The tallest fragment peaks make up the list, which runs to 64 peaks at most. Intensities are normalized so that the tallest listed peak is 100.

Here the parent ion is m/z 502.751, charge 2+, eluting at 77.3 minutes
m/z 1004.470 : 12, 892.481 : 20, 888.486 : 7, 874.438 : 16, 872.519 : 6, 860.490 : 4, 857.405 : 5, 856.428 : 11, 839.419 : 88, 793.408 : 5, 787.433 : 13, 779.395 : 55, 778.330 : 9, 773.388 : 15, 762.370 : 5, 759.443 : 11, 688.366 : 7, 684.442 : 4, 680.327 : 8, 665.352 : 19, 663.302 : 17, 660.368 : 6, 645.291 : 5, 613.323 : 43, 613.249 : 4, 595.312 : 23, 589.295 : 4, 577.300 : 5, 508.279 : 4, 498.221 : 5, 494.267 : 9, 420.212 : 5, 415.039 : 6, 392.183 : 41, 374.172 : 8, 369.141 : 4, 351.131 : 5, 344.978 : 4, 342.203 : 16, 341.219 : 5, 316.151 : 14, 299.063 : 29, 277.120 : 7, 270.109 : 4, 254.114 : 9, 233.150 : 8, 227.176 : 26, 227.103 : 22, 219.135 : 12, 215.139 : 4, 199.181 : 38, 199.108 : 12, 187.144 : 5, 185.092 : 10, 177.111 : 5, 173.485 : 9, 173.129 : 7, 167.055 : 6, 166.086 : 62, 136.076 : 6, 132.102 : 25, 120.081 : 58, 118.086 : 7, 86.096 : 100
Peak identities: [(166.086, "y1"), (392.183, "y3"), (663.302, "y6"), (778.330, "y7"), (227.176, "b2"), (342.203, "b3"), (613.323, "b6"), (839.419, "b8"), (277.120, "y2-18"), (374.172, "y3-18"), (645.291, "y6-18"), (508.279, "b5-18"), (595.312, "b6-18"), (199.181, "a2"), (185.092, "int PS"), (199.108, "int PE-28"), (227.103, "int PE"), (498.221, "int PSSPE"), (86.096, "imm L/I"), (120.081, "imm F")]
Putative peptide: LLDPSSPEF
How sure: 0.99
Alternative assignments: n/a
Modified residues: none; Formula: C46H69N9O16; Monoisotopic mass: 1003.4862 Da; Share of listed intensity explained: 58%; Bonds covered: 4 of 8; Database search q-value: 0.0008; Taxon: Homo sapiens; Order not fixed by the main ion series: P4-S6, P7-E8

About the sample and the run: The sample was prepared from Homo sapiens. Recorded for this sample: run type: fraction series; strain: SK-N-MC expressing HLA-A*02:01; material: cells; health: Ewing sarcoma; treatment: untreated; extract: HLA class I peptides (bb7.2 immunoprecipitation); fraction: 1. Protease digestion: not performed. The experiment used Orbitrap Fusion as its mass spectrometer.